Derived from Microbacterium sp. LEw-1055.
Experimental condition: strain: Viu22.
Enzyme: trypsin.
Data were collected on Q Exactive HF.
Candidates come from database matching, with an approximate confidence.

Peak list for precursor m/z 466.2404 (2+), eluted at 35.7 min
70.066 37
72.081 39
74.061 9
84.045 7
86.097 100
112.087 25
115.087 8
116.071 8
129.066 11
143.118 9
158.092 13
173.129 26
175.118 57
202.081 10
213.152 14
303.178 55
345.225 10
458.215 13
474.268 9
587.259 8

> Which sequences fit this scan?
  RWDEIGR - 0.95

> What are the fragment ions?
* 84.045 = Imm-E-H2O
* 86.097 = Imm-L/I
* 112.087 = Imm-R-NH3
* 158.092 = y1-NH3
* 175.118 = y1
* 345.225 = y3
* 458.215 = b3
* 474.268 = y4
* 587.259 = b4

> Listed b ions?
b3 and b4.